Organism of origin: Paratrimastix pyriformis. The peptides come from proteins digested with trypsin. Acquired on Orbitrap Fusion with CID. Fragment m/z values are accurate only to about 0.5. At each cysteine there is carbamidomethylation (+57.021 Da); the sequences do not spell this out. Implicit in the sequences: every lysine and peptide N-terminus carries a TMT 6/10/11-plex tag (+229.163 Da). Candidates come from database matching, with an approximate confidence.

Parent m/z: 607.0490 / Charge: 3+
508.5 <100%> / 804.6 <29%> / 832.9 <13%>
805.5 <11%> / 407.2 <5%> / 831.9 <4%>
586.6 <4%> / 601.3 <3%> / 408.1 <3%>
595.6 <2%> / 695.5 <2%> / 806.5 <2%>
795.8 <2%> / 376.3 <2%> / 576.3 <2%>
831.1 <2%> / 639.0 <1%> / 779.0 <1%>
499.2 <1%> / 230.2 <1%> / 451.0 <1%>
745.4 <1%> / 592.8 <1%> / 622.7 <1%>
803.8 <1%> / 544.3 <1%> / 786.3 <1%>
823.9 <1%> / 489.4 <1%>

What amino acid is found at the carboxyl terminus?
K (lysine).

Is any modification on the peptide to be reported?
The answer is no.

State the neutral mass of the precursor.
A neutral mass of 1818.125 Da follows from (m/z − 1.00728) × 3.

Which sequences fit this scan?
TVIKDPMSLK, probability 99%

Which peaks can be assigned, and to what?
508.5 = b5(2+), 601.3 = precursor-H2O(3+), 695.5 = y8(2+), 804.6 = y5, 805.5 = y5 M+1

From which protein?
Uncharacterized protein (PAPYR_6354, A0ABQ8UFN8), residues 190 to 199.